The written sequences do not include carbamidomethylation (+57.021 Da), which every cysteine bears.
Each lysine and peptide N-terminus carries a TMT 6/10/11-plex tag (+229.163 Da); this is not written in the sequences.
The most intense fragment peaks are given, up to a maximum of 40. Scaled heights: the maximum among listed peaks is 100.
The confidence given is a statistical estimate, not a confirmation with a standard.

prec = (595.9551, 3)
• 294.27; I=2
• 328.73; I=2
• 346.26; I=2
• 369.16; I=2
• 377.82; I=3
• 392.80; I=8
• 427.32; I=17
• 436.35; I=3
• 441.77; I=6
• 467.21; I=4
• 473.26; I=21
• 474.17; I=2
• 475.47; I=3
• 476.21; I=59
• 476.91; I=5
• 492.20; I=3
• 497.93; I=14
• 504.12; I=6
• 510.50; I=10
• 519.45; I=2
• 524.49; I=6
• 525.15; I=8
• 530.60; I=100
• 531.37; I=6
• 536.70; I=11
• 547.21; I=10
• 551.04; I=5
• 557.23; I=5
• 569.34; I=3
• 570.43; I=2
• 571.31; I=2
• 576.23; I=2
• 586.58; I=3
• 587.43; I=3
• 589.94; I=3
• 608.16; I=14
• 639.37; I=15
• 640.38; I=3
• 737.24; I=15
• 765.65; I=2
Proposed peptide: KS(ph)QS(ph)PS(ph)PK
Conf.: 99%
Mods: phosphorylation on S2, phosphorylation on S4 and phosphorylation on S6
Molecular formula: C60[13C]12H126N14[15N]3O28P3
Error: -2.8 ppm
Matched intensity: 37%
Cleavages seen: 3 of 7
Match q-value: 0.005
Taxon: Homo sapiens
Measured neutral mass: 1784.843 Da
Ions assigned:
| m/z | ion |
|---|---|
| 476.21 | b4-98^2 |
| 473.26 | y2 |
| 639.37 | y4-98 |
| 737.24 | y4 |
| 608.16 | b6-98^2 |
| 525.15 | b4^2 or b5-98^2 |
| 392.80 | b3-98^2 |
| 587.43 | b1 |
| 328.73 | b2-98^2 |
| 474.17 | y2 iso1 |

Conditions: The analysed material came from Homo sapiens. The study examines how short (3 h) amino acid withdrawal remodels the phosphoproteome of cytosolic and nuclear fractions of HEK293T cells. Fractionated samples from fed and starved cells were combined by TMT labelling, enriched for phosphopeptides and split into high-pH fractions. Sample details: strain: HEK293T; material: cells; extract: phosphopeptide enrichment (Fe-NTA); fraction: 5. Protease used: trypsin. Spectra from Orbitrap Fusion Lumos, fragmentation method CID. The fragment scans are low resolution (about ±0.5 m/z).